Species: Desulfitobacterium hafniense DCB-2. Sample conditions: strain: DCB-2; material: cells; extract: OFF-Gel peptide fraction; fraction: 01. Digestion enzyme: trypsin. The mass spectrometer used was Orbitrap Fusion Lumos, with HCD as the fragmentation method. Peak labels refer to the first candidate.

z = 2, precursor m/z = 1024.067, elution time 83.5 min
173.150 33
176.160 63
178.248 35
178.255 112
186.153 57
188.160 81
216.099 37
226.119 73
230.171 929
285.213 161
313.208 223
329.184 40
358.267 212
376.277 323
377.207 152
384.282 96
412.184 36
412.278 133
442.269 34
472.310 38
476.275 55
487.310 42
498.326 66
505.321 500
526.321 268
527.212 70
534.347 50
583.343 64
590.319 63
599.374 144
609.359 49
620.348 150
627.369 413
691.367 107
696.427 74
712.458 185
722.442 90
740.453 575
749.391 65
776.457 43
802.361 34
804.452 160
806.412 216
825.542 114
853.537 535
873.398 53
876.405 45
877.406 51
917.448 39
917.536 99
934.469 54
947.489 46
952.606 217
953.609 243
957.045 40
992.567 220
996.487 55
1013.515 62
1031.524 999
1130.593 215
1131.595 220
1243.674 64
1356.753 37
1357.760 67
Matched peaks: {"y7": 1031.52, "intact tag": 230.17, "b5-64": 740.45, "b6-64": 853.54, "y2": 505.32, "b4-64": 627.37, "y1": 376.28, "b3-64": 526.32, "b7-64 isotope": 953.61, "y8 isotope": 1131.60, "b7-64": 952.61, "y5": 806.41, "y8": 1130.59, "y1-18": 358.27, "b5": 804.45, "b1": 377.21, "y3": 620.35, "b2-64": 412.28, "b4": 691.37, "b6": 917.54, "internal PQGED": 527.21, "y4": 749.39, "y9": 1243.67, "b3": 590.32, "y7-18": 1013.52, "b2": 476.28, "y6": 934.47, "a5": 776.46, "y2-18": 487.31, "internal NTL": 329.18, "y6-17": 917.45, "y10": 1356.75, "internal PQGE": 412.18, "internal NTLI": 442.27}
Candidates, best first:
1. [+229.1629]-M[+15.9949]VNTLIVPQGEDEK[+229.1629] | 0.99
Formula: C83[13C]8H153N19[15N]2O29S
Bonds covered: 13 of 13
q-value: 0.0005
Protein: 3-dehydroquinate synthase (aroB, B8FQ90)
Residues: 63-76
Taxon: Desulfitobacterium hafniense
Precursor neutral mass: 2046.119 Da
Termini: one end was not made by the enzyme